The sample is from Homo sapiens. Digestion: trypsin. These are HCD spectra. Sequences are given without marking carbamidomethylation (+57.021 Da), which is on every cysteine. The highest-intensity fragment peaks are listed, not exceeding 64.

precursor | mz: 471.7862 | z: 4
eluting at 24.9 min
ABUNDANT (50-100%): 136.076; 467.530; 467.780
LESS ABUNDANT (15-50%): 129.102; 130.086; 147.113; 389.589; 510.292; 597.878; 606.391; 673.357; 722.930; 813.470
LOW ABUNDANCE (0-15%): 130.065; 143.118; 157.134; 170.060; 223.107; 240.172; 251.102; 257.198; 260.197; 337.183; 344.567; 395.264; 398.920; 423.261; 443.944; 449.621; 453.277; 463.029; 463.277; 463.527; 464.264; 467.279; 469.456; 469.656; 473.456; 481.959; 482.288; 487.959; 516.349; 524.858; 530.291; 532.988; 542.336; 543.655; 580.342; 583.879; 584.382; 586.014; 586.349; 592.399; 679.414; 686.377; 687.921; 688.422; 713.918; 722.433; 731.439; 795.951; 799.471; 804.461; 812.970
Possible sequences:
- KKKKKRPPGYYSYLK (very high)
Modified residues: none | Chemical formula: C90H146N24O20 | Monoisotopic mass: 1883.1145 Da | Precursor error: +0.6 ppm | From protein: Ubiquitin carboxyl-terminal hydrolase 10 (USP10, Q14694) | Residues: 150-164 | Protein's organism: Homo sapiens | Measured neutral mass: 1883.116 Da
Ions assigned: y1 +K 147.113, y2 +L 260.197, y3 +Y 423.261, y4 +S 510.292, y5 +Y 673.357, y5^2+ 337.183, y11^2+ 686.377, y14^3+ +KKK 586.014, b2 +KK 257.198, b2^2+ 129.102, b9^2+ 524.858, b10^2+ +Y 606.391, b11^2+ +Y 687.921, b12^2+ +S 731.439, b12^3+ 487.959, b13^2+ +Y 812.970, y1-NH3 130.086, b2-NH3 240.172, b9-NH3^2+ 516.349, b10-NH3^2+ 597.878, b11-NH3^2+ 679.414, b12-H2O^2+ 722.433, b12-NH3^2+ 722.930, b13-NH3^2+ 804.461, precursor-H2O^4+ 467.279, precursor-NH3^4+ 467.530, YS-CO internal 223.107, YS internal 251.102, imm Y 136.076, precursor-NH3^4+ M+1 467.780, y14^3+ M+1 586.349, b11^2+ M+1 688.422, b13^2+ M+1 813.470